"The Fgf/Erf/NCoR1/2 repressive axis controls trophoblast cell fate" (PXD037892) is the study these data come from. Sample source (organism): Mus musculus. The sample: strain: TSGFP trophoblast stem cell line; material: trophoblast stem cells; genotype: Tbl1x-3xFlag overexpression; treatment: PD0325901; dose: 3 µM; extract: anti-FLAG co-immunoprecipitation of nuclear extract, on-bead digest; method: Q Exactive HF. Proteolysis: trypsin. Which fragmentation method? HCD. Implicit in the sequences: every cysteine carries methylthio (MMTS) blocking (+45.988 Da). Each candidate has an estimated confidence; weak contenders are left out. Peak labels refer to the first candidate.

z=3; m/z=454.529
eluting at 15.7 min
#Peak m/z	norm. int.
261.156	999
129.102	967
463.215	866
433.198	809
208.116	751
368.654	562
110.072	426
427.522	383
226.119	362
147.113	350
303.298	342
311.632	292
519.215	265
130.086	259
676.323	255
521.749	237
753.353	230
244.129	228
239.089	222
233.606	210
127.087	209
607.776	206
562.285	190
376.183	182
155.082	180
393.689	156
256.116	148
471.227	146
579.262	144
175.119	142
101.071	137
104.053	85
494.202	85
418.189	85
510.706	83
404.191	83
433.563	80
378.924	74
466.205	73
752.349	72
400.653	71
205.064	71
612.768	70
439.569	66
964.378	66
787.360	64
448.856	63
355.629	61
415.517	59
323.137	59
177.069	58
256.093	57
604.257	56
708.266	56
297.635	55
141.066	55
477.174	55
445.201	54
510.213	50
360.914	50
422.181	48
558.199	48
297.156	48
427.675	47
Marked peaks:
  147.113 y1
  261.156 y2
  376.183 y3
  463.215 y4
  562.285 y5
  676.323 y6
  471.227 y8(2+)
  521.749 y9(2+)
  579.262 y10(2+)
  607.776 y11(2+)
  205.064 b2
  558.199 b5
  400.653 b7(2+)
  129.102 y1-H2O
  130.086 y1-NH3
  244.129 y2-NH3
  445.201 y4-H2O
  787.360 y7-NH3
  393.689 y7-H2O(2+)
  141.066 b2-CH4SO
  256.093 b3-CH4SO
  494.202 b5-CH4SO
  177.069 a2
  433.198 prec-CH4SO(3+)
  448.856 prec-NH3(3+)
  101.071 imm(Q)
  104.053 imm(M)
  110.072 imm(H)
Proposed peptide: M(ox)GDTHQNVSDNK
Match probability: 99%
Modified residues: oxidation on M1
Theoretical neutral mass: 1360.5677 Da
Intensity explained: 56%
From protein: E3 ubiquitin-protein ligase TRIM21 (Trim21, Q62191)
Protein positions: 315-326
Protein's organism: Mus musculus
Observed mass: 1360.565 Da
Order taken from the database: none